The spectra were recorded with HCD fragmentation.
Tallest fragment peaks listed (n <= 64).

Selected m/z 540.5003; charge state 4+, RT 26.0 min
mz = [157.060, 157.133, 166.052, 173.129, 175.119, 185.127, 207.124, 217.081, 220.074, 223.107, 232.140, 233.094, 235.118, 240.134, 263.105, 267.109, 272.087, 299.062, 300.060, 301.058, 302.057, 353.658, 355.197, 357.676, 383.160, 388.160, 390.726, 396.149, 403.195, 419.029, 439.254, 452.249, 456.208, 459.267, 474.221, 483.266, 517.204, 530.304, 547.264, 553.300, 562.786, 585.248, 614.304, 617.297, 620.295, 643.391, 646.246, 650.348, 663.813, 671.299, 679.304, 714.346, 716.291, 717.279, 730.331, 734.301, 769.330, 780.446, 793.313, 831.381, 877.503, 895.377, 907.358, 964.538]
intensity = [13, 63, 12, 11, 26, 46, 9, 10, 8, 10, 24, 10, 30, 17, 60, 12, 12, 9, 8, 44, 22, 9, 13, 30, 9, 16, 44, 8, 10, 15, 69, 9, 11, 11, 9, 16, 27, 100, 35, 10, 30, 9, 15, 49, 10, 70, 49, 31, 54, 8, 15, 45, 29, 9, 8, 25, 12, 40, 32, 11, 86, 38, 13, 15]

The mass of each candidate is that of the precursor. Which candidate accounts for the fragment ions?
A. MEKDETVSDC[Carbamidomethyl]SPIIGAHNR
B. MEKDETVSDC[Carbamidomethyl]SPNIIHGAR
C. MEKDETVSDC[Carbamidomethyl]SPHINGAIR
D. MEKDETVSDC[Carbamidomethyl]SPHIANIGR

D = MEKDETVSDC[Carbamidomethyl]SPHIANIGR.

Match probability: 99%
Interpreted peaks: 157.13 = internal-IA-CO, 175.12 = y1, 185.13 = internal-IA, 207.12 = internal-PH-CO, 232.14 = y2, 233.09 = a2, 235.12 = internal-PH, 390.73 = y7++, 439.25 = y8++, 459.27 = y4, 474.22 = internal-KDET, 530.30 = y5, 562.79 = y10++, 620.30 = y11++, 643.39 = y6, 663.81 = y12++, 716.29 = b6-H2O, 717.28 = b6-NH3, 734.30 = b6, 780.45 = y7, 877.50 = y8, 964.54 = y9